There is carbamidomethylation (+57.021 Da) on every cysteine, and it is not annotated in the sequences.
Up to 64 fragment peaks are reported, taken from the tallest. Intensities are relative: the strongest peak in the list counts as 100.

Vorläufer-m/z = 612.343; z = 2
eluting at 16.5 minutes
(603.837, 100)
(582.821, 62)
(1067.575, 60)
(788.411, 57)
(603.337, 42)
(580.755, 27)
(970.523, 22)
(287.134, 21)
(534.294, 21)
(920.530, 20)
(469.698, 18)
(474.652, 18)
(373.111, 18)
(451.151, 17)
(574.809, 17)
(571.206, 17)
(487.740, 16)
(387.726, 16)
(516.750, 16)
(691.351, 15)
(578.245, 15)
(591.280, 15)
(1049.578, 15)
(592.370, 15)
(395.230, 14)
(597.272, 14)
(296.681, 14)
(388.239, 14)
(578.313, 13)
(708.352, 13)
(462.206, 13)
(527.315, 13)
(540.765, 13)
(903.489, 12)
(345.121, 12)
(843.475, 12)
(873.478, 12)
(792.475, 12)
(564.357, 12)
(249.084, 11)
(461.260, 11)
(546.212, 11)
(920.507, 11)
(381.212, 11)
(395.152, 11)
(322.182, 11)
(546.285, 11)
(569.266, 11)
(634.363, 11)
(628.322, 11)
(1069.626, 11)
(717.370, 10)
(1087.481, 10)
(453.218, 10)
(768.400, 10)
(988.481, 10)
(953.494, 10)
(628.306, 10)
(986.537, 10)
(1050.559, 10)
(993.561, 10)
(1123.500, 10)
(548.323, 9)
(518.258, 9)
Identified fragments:
ion	m/z
y_7	873.478
y_8 +P	970.523
y_9 +P	1067.575
y_9²⁺	534.294
b_5²⁺	296.681
b_7 +SL	792.475
b_8 +Q	920.530
b_9 +E	1049.578
y_2-NH3	287.134
y_8-NH3	953.494
y_9-NH3	1050.559
b_8-NH3	903.489
prec-H2O²⁺	603.337
prec-NH3²⁺	603.837
Assignment: RPPLQSLQER
Assignment confidence: secure, 99%
Also possible: n/a
Calculated mass: 1222.6782 Da | Explained intensity: 33% | Backbone bonds with an ion: 7 of 9 | Order not fixed by the main ion series: L4-Q5, S6-L7

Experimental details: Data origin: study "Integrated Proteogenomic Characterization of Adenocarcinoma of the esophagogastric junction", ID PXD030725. Sampled organism(s): Homo sapiens. Sample conditions: material: esophagogastric junction tissue. Peptides were generated by digestion with trypsin. Instrument used: autoflex.